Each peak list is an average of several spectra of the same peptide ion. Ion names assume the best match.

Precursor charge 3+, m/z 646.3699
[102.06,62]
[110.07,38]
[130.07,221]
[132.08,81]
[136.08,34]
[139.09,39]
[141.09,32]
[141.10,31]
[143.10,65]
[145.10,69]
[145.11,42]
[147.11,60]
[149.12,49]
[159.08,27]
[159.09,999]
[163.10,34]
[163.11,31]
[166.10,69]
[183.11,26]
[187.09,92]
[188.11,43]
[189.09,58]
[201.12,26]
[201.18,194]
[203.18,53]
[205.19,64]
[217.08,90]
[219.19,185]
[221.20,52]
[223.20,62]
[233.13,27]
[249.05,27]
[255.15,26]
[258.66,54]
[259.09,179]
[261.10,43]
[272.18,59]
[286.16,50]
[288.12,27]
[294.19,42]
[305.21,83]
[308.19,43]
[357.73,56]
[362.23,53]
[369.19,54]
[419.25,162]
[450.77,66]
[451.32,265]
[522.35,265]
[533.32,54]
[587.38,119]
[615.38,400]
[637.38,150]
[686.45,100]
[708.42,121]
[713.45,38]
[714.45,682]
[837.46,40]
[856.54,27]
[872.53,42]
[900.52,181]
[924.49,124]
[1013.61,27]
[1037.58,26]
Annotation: 451.32 -> y1+ +K[+304.2054], 522.35 -> y2+ +A, 637.38 -> y3+ +D, 708.42 -> y4+ +A, 837.46 -> y5+ +E, 924.49 -> y6+ +S, 1037.58 -> y7+ +L, 362.23 -> b1+ +[+304.2054]-G, 419.25 -> b2+ +G, 615.38 -> b4+ +PV, 714.45 -> b5+ +V, 900.52 -> b6+ +W, 1013.61 -> b7+ +L, 587.38 -> a4+, 686.45 -> a5+, 872.53 -> a6+, 183.11 -> internal-LS-H2O, 189.09 -> internal-SE-CO, 201.12 -> internal-LS, 217.08 -> internal-SE, 286.16 -> internal-VW, 288.12 -> internal-SEA, 102.06 -> imm. E, 159.09 -> imm. W, 305.21 -> intact tag
Possible peptides: {"[+304.2054]-GGPVVWLSEADAK[+304.2054]": "99%"}
Modified residues: an iTRAQ 8-plex tag on the N-terminus and an iTRAQ 8-plex tag on K13
Formula: C74[13C]14H141N21[15N]2O25
Theoretical neutral mass: 1936.0879 Da
Cleavages seen: 11 of 12
Order taken from the database: P3-V4

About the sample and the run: Sample from Escherichia coli. Peptides were fragmented with HCD.